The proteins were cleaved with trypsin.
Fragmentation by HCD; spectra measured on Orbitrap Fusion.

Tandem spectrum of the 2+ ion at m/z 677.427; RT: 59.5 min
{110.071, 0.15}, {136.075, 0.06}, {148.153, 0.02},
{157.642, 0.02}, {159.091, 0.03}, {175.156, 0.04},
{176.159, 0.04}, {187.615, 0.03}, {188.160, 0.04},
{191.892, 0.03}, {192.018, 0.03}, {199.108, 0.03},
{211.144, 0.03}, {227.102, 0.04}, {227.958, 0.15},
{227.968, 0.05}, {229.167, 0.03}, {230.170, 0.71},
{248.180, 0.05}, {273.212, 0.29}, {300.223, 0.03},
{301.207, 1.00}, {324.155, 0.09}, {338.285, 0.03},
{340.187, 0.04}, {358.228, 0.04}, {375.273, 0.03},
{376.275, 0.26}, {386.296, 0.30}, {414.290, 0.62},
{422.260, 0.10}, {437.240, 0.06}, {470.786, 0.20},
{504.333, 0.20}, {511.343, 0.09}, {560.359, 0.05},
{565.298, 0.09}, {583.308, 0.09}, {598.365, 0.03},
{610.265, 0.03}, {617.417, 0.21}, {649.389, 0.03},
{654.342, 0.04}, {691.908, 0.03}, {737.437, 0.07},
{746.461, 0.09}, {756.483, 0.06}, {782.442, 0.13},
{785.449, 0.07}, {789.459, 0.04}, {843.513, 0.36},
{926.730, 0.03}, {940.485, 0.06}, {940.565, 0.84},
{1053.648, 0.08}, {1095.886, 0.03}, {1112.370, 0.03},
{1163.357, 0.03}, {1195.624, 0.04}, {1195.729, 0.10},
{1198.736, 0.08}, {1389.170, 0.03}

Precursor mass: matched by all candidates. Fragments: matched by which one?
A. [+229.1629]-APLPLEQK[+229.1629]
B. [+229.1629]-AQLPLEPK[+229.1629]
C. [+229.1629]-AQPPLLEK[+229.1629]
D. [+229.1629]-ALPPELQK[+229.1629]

D

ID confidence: 0.99
Explained peaks: 301.207 [b(1)], 940.565 [y(6)], 230.170 [tag ion], 414.290 [b(2)], 843.513 [y(5)], 386.296 [a(2)], 273.212 [a(1)], 376.275 [y(1)], 617.417 [y(3)], 504.333 [y(2)], 470.786 [y(6)++], 422.260 [y(5)++], 565.298 [internal PPELQ], 746.461 [y(4)], 511.343 [b(3)], 324.155 [internal PPE], 1053.648 [y(7)], 737.437 [b(5)], 437.240 [internal LPPE], 340.187 [internal PEL], 227.102 [internal PE], 211.144 [internal LP], 199.108 [internal PE-CO]